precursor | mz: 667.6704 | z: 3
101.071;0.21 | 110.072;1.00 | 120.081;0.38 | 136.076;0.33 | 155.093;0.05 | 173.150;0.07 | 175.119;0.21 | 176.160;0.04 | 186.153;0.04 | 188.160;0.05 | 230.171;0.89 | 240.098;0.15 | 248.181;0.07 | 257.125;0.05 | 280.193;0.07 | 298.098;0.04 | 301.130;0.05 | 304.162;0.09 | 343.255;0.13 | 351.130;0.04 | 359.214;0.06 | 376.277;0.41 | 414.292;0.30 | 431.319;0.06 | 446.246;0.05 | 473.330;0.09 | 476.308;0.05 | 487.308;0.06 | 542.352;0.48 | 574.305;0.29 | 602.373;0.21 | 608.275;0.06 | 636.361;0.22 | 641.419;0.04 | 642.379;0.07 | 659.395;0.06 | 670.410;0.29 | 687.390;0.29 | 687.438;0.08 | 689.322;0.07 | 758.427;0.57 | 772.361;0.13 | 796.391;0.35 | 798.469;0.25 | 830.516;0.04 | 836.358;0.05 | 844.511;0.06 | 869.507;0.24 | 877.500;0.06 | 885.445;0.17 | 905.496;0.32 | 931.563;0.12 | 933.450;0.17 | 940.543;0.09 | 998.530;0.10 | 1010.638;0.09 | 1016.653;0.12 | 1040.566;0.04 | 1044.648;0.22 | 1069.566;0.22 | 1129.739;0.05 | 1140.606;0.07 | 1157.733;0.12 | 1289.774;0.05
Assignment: (tmt)-ESQLAFYHC(cam)MEK(tmt)
Conf.: 0.99
Theoretical neutral mass: 1999.9901 Da; Precursor mass error: -0.4 ppm; Share of listed intensity explained: 53%; Backbone bonds with an ion: 10 of 11; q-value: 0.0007; Order taken from the database: M10-E11
Ions assigned: Imm-Q (101.071); Imm-H (110.072); Imm-F (120.081); Imm-Y (136.076); tag ion (230.171); int. HC(cam) (298.098); int. YH (301.130); b1 (359.214); y1 (376.277); b2 (446.246); y2-H2O (487.308); b3 (574.305); y3 (636.361); a4 (659.395); b4 (687.390); b5 (758.427); y4 (796.391); a6 (877.500); b6 (905.496); y5 (933.450)

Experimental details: The sample originates from Homo sapiens. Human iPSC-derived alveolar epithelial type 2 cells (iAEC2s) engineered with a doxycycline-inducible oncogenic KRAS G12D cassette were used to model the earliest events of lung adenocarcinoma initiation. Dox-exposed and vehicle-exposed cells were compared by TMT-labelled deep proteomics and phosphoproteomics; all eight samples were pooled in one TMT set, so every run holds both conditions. Conditions of this sample: strain: iPSC line with NKX2-1 GFP and SFTPC tdTomato reporters; material: iPSC-derived alveolar epithelial type 2 cells; genotype: doxycycline-inducible KRAS G12D in AAVS1; extract: whole proteome; tmt mix: doxycycline vs vehicle. Proteolytic enzyme: trypsin. Instrument used: Q Exactive HF-X. The peak lists were processed by MaxQuant, which moves fragments of known charge to their 1+ m/z.